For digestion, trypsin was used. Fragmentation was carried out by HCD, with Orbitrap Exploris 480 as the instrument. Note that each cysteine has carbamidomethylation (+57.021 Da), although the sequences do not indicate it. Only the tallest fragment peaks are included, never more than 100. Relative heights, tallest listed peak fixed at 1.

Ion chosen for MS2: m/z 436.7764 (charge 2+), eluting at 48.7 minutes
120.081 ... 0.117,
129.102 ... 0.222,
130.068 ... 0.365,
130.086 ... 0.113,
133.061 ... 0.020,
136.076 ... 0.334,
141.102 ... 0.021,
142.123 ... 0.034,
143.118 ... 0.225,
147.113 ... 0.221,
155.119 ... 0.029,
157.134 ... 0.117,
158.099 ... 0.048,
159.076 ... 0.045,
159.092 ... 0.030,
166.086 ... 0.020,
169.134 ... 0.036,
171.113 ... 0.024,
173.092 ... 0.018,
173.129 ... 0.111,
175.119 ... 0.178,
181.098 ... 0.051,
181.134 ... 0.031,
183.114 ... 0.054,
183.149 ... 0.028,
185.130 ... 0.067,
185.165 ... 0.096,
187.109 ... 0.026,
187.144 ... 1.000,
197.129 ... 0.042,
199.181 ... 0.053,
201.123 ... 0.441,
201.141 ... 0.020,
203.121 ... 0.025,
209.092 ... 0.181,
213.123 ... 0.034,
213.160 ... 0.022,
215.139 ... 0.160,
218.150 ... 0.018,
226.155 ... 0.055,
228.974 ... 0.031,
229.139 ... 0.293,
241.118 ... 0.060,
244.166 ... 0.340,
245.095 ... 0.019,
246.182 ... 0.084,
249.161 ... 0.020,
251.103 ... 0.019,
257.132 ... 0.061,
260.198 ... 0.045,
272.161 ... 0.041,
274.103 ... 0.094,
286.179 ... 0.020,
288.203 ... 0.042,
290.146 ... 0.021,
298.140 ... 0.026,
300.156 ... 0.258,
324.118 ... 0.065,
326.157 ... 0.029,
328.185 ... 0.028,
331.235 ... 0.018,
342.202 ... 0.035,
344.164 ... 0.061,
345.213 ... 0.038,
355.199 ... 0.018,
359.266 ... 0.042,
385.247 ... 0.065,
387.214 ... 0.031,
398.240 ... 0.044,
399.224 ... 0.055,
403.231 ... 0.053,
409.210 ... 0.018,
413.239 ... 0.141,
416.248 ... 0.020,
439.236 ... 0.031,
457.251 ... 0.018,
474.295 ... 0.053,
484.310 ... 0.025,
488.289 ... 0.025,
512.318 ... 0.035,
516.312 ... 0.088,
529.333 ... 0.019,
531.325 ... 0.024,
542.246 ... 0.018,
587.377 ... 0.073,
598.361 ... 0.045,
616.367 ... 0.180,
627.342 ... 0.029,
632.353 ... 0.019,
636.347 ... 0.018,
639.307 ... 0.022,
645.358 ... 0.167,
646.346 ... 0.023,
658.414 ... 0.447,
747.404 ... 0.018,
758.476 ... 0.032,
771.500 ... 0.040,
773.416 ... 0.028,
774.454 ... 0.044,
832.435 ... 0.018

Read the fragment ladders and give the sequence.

The uncharged mass of the precursor at m/z 436.7764 (2+) is 871.538 Da.

y-ion ladder, read starting at the C-terminus, from H2O plus a proton (19.018):
y1 147.113: +128.095 = K
y2 246.182: +99.069 = V
y3 359.266: +113.084 = L/I
y4 474.295: +115.029 = D
y5 587.377: +113.082 = L/I
y6 658.414: +71.037 = A
y7 771.500: +113.086 = L/I
Remainder from the last y ion to MH+: 101.05 = T

b ladder, read from the N-terminal end, beginning with a proton (1.007):
b2 215.139: +214.132 = a gap that fits L/I + T (order open)
b3 286.179: +71.040 = A

Assigned peptide TLALDIVK, theoretical mass 871.538 Da. The mass differences alone cannot distinguish L from I.

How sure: high
Peak labels:
y1-18	129.10
y1-17	130.09
y1	147.11
a2	187.14
b2-18	197.13
b2	215.14
y4-17^2+	229.14
y2	246.18
b3	286.18
ALD internal	300.16
DIV internal	328.19
LDI internal	342.20
y3	359.27
LALD internal	413.24
y4	474.30
y5	587.38
y6	658.41
y7	771.50